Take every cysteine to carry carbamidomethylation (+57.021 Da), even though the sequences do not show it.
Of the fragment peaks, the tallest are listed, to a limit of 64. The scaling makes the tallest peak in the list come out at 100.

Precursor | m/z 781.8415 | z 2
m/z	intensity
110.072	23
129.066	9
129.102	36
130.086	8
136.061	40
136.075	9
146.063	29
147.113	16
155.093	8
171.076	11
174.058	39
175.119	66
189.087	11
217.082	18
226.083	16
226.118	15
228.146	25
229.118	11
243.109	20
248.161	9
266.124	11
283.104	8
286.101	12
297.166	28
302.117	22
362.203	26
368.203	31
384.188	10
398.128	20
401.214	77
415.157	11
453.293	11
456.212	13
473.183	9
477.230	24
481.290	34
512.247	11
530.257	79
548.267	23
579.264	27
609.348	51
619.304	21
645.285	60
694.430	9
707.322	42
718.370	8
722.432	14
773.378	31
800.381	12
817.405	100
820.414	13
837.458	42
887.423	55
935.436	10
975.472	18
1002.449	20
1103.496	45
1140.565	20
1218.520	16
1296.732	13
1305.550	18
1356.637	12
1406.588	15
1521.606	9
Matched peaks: 147.11 = y1 +K | 248.16 = y2 +T | 362.20 = y3 +N | 477.23 = y4 +D | 548.27 = y5 +A | 619.30 = y6 +A | 817.41 = y8 +PT | 975.47 = y10 +GT | 174.06 = b1 +[Acetyl]-M | 302.12 = b2 +Q | 473.18 = b4 +NG | 129.10 = y1-18 | 130.09 = y1-17 | 530.26 = y5-18 | 800.38 = y8-17 | 146.06 = a1 | 415.16 = QNGD internal | 456.21 = PTAAD internal
Candidate peptides: {"[Acetyl]-MQNGDGTPTAADNTK": 0.99}
Mods: acetylation on the N-terminus | Formula: C61H99N19O27S | Matched intensity: 32% | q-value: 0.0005

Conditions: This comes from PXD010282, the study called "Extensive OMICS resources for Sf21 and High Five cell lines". The study covers Spodoptera frugiperda and Trichoplusia ni. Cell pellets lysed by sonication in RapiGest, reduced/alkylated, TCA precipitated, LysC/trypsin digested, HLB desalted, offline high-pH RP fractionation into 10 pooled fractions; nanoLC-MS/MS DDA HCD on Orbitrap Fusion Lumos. The digestion used trypsin. Fragments with a clear isotope pattern were recalculated as singly charged ions.